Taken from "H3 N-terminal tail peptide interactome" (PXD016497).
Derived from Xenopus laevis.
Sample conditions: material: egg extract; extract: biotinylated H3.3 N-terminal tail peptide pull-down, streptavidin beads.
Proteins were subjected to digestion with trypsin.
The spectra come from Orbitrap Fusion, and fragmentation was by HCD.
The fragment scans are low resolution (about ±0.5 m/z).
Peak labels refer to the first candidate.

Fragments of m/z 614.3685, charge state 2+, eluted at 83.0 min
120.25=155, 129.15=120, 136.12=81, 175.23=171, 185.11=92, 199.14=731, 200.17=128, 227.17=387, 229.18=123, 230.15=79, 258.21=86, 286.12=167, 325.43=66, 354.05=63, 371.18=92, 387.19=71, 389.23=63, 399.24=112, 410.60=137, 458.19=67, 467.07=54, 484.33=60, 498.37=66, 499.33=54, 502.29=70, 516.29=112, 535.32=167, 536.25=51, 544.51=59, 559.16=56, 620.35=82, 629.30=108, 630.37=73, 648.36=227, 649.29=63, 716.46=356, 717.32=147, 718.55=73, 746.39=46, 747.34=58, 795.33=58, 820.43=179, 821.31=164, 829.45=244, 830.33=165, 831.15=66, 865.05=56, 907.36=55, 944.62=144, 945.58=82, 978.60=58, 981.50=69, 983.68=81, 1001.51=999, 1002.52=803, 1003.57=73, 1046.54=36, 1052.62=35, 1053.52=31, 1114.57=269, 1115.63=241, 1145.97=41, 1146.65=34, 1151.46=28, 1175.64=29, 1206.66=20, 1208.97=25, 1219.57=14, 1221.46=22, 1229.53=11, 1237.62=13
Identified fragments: y1 at 175.23, a2 at 199.14, b2 at 227.17, a4 at 371.18, y3 at 387.19, b4 at 399.24, a5 at 484.33, y4-H2O at 498.37, y4 at 516.29, y5 at 629.30, y6 at 716.46, y6 M+1 at 717.32, y7 at 829.45, y7 M+1 at 830.33, y8 at 944.62, y8 M+1 at 945.58, y9-H2O at 983.68, y9 at 1001.51, y9 M+1 at 1002.52, y10 at 1114.57
Best candidate: ILGDLSLEVLR (0.99)
Chemical formula: C55H98N14O17; Calculated mass: 1226.7234 Da; Bond coverage: 9 of 10; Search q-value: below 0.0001; Species: Xenopus laevis; Precursor neutral mass: 1226.722 Da; Order not fixed by the main ion series: V9-L10